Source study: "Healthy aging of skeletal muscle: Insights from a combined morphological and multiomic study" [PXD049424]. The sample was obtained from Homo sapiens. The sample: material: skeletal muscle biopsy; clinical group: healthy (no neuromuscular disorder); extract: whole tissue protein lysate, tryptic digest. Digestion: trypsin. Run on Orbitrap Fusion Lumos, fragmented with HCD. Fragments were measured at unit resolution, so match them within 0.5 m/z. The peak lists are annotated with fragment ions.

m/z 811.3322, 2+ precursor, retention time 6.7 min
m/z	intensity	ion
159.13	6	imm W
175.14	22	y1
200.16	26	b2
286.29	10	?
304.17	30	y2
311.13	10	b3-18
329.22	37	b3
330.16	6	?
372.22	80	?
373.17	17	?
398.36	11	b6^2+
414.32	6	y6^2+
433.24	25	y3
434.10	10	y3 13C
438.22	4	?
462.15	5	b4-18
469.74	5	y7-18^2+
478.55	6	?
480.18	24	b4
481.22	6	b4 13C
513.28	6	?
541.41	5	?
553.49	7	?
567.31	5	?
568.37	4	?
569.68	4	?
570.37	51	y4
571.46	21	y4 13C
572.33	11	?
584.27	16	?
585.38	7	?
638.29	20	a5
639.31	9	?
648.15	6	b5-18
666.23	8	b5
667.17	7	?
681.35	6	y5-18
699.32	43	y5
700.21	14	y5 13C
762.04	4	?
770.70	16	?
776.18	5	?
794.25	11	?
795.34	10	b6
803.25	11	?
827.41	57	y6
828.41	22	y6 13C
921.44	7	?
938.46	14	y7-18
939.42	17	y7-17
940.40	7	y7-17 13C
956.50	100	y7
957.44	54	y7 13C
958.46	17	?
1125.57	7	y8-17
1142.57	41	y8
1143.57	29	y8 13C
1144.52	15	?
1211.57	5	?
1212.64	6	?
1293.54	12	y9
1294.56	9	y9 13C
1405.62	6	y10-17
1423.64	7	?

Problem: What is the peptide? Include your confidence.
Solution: AKEC(triox)WEQEHEER
Probability correct: 90%

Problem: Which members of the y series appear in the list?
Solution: y1, y2, y3, y4, y5, y6, y7, y8 and y9.

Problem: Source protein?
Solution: Troponin I, slow skeletal muscle (TNNI1, P19237), residues 26 to 37.

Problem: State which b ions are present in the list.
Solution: b2, b3, b4, b5 and b6.

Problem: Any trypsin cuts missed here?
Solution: Cleavage did not occur after K2; the total is 1.